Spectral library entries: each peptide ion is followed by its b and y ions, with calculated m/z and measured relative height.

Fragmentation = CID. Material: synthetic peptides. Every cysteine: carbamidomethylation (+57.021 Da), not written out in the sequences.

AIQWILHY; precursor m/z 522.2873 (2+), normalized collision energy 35
862.493|19 <b(7)>, 859.446|44 <y(6)>, 731.388|65 <y(5)>, 725.434|17 <b(6)>, 612.350|17 <b(5)>, 545.308|22 <y(4)>, 499.266|17 <b(4)>, 486.769|4 <y(7)++>, 432.224|40 <y(3)>, 430.227|100 <y(6)++>
319.140|24 <y(2)>, 313.187|25 <b(3)>, 185.128|14 <b(2)>, 182.081|7 <y(1)>

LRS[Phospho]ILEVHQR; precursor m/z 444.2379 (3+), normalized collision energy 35
891.470|7 <b(7)>, 792.402|34 <b(6)>, 781.432|1 <y(6)>, 668.347|25 <y(5)>, 663.359|16 <b(5)>, 609.311|1 <y(9)++>, 578.797|5 <b(9)++>, 550.275|1 <b(4)>, 539.305|27 <y(4)>, 531.261|4 <y(8)++>
514.768|12 <b(8)++>, 440.236|18 <y(3)>, 437.191|6 <b(3)>, 396.704|7 <b(6)++>, 391.219|10 <y(6)++>, 334.677|16 <y(5)++>, 332.183|2 <b(5)++>, 303.178|42 <y(2)>, 270.192|100 <b(2)>, 220.622|43 <y(3)++>
219.099|2 <b(3)++>, 175.119|11 <y(1)>

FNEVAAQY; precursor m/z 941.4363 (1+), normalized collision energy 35
794.368|19 <y(7)>, 760.362|100 <b(7)>, 680.325|7 <y(6)>, 632.304|48 <b(6)>, 551.282|7 <y(5)>, 391.161|4 <b(3)>, 310.140|2 <y(2)>

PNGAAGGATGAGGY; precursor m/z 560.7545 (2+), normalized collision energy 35
939.428|44 <b(13)>, 909.406|3 <y(12)>, 882.406|19 <b(12)>, 852.385|3 <y(11)>, 825.385|68 <b(11)>, 781.348|43 <y(10)>, 754.348|16 <b(10)>, 710.310|59 <y(9)>, 697.326|66 <b(9)>, 653.289|31 <y(8)>
596.267|83 <y(7)>, 525.242|100 <b(7)>, 468.220|21 <b(6)>, 424.183|52 <y(5)>, 411.199|39 <b(5)>, 367.161|13 <y(4)>, 340.162|31 <b(4)>, 296.124|39 <y(3)>, 269.124|6 <b(3)>, 239.103|12 <y(2)>
212.103|4 <b(2)>, 182.081|21 <y(1)>

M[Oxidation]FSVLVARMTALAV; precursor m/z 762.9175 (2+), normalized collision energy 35
1336.712|3 <b(12)>, 1230.724|2 <y(12)>, 1223.628|13 <b(11)>, 1152.590|14 <b(10)>, 1143.692|1 <y(11)>, 1051.543|3 <b(9)>, 1044.623|3 <y(10)>, 931.539|1 <y(9)>, 920.502|4 <b(8)>, 832.471|4 <y(8)>
704.378|100 <b(13)++>, 693.364|3 <b(6)>, 689.400|4 <y(13)++>, 668.859|57 <b(12)++>, 615.866|3 <y(12)++>, 612.317|16 <b(11)++>, 605.333|3 <y(6)>, 594.296|4 <b(5)>, 576.799|4 <b(10)++>, 526.275|1 <b(9)++>
481.212|1 <b(4)>, 474.292|2 <y(5)>, 460.755|3 <b(8)++>, 381.221|2 <y(7)++>, 373.245|4 <y(4)>, 302.207|3 <y(3)>, 295.111|1 <b(2)>

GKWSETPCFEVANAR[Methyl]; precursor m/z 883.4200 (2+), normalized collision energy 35
1580.716|4 <y(13)>, 1577.705|2 <b(14)>, 1506.668|1 <b(13)>, 1394.637|15 <y(12)>, 1392.625|3 <b(12)>, 1321.588|4 <b(11)>, 1307.605|7 <y(11)>, 1222.520|3 <b(10)>, 1178.562|35 <y(10)>, 1093.477|3 <b(9)>
1077.515|100 <y(9)>, 980.462|4 <y(8)>, 946.409|1 <b(8)>, 820.431|5 <y(7)>, 790.862|11 <y(13)++>, 786.378|1 <b(7)>, 753.838|2 <b(13)++>, 696.816|2 <b(12)++>, 689.325|20 <b(6)>, 673.363|6 <y(6)>
661.298|2 <b(11)++>, 654.306|3 <y(11)++>, 589.785|3 <y(10)++>, 588.278|9 <b(5)>, 547.242|1 <b(9)++>, 544.320|5 <y(5)>, 539.261|4 <y(9)++>, 459.235|2 <b(4)>, 445.252|4 <y(4)>, 374.215|2 <y(3)>
372.203|5 <b(3)>

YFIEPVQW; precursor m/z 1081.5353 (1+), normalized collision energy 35
918.472|1 <y(7)>, 877.445|82 <b(7)>, 771.404|11 <y(6)>, 749.387|30 <b(6)>, 658.320|14 <y(5)>, 650.318|2 <b(5)>, 553.266|10 <b(4)>, 529.277|100 <y(4)>, 432.224|2 <y(3)>, 424.223|2 <b(3)>
333.156|5 <y(2)>, 311.139|1 <b(2)>

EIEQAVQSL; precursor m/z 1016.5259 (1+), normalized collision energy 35
885.431|79 <b(8)>, 798.399|59 <b(7)>, 774.399|12 <y(7)>, 670.341|100 <b(6)>, 645.357|12 <y(6)>, 571.272|39 <b(5)>, 517.298|5 <y(5)>, 500.235|6 <b(4)>, 446.261|2 <y(4)>, 372.177|2 <b(3)>
347.193|2 <y(3)>

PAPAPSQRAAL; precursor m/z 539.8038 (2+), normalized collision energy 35
910.510|11 <y(9)>, 742.421|20 <y(7)>, 558.336|1 <y(5)>, 521.272|6 <b(6)>, 491.277|5 <y(10)++>, 474.257|6 <b(10)++>, 455.759|100 <y(9)++>, 430.277|1 <y(4)>, 407.233|1 <y(8)++>, 371.714|13 <y(7)++>
337.187|5 <b(4)>, 266.150|2 <b(3)>, 169.097|5 <b(2)>

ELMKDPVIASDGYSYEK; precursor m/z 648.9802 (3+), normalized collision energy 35
1132.516|20 <y(10)>, 1019.432|51 <y(9)>, 997.539|10 <b(9)>, 948.395|90 <y(8)>, 926.502|34 <b(8)>, 908.445|56 <y(16)++>, 899.914|17 <b(16)++>, 861.362|66 <y(7)>, 851.903|17 <y(15)++>, 835.393|10 <b(15)++>
813.417|61 <b(7)>, 786.383|7 <y(14)++>, 753.861|7 <b(14)++>, 746.336|100 <y(6)>, 714.349|5 <b(6)>, 710.345|22 <b(13)++>, 689.314|29 <y(5)>, 664.822|2 <y(12)++>, 628.813|15 <b(12)++>, 617.296|7 <b(5)>
616.296|5 <y(11)++>, 600.302|39 <b(11)++>, 566.761|76 <y(10)++>, 542.789|32 <b(10)++>, 526.251|41 <y(4)>, 510.219|41 <y(9)++>, 502.269|5 <b(4)>, 499.273|54 <b(9)++>, 474.701|27 <y(8)++>, 463.754|32 <b(8)++>
439.219|17 <y(3)>, 431.185|5 <y(7)++>, 407.212|2 <b(7)++>, 374.174|2 <b(3)>, 373.671|2 <y(6)++>, 357.678|2 <b(6)++>, 276.155|5 <y(2)>, 243.134|2 <b(2)>

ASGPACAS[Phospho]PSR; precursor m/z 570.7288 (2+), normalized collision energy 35
982.381|4 <y(9)>, 925.360|5 <y(8)>, 828.307|4 <y(7)>, 782.254|1 <b(8)>, 757.270|11 <y(6)>, 615.255|6 <b(7)>, 597.239|23 <y(5)>, 544.218|8 <b(6)>, 535.210|10 <y(10)++>, 526.202|25 <y(4)>
491.694|100 <y(9)++>, 463.184|44 <y(8)++>, 414.657|15 <y(7)++>, 384.188|5 <b(5)>, 359.204|19 <y(3)>, 313.151|1 <b(4)>, 262.151|1 <y(2)>, 175.119|1 <y(1)>

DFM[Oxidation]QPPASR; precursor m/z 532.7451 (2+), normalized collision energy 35
890.371|3 <b(8)>, 803.339|8 <b(7)>, 802.388|8 <y(7)>, 655.352|36 <y(6)>, 635.249|5 <b(5)>, 538.197|2 <b(4)>, 527.294|100 <y(5)>, 475.232|9 <y(8)++>, 430.241|10 <y(4)>, 410.138|25 <b(3)>
401.697|45 <y(7)++>, 333.188|2 <y(3)>, 263.103|4 <b(2)>, 262.151|7 <y(2)>, 175.119|4 <y(1)>